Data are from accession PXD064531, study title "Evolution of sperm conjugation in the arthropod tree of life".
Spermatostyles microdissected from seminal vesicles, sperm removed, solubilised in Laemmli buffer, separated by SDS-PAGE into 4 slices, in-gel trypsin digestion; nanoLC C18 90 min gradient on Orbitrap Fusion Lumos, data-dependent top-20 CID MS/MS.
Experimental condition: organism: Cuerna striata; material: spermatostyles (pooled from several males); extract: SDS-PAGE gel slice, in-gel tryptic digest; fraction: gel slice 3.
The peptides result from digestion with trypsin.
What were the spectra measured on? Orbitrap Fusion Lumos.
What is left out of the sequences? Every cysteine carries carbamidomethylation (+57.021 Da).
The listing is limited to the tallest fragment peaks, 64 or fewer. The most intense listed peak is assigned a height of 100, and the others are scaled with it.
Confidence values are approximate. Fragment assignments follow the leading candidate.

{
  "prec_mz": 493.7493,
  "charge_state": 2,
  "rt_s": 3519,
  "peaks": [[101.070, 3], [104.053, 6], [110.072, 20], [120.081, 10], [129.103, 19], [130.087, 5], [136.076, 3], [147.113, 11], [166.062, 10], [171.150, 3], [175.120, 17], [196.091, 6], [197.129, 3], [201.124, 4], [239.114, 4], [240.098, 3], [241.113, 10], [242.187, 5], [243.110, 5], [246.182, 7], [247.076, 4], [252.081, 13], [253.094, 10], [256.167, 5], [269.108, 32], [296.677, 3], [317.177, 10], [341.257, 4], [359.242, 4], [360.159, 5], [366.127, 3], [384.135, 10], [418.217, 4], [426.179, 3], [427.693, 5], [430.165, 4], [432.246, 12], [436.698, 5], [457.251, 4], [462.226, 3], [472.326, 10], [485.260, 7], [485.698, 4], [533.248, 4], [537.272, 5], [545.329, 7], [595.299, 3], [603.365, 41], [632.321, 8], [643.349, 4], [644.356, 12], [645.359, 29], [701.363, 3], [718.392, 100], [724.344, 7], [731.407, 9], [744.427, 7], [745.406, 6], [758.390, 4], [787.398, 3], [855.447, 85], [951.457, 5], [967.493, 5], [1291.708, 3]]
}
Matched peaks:
175.12: y1
359.24: y3
472.33: y4
603.37: y5
718.39: y6
855.45: y7
269.11: b2
384.14: b3
701.36: y6-NH3
366.13: b3-H2O
241.11: a2
247.08: internal DM
253.09: internal HD
360.16: internal DML
104.05: immonium M
110.07: immonium H
Possible identities:
1) MHDMLLAR: 99%
Modified residues: none | Formula: C41H71N13O11S2 | Precursor error: +0.3 ppm | Backbone bonds with an ion: 6 of 7 | Order not fixed by the main ion series: L6-A7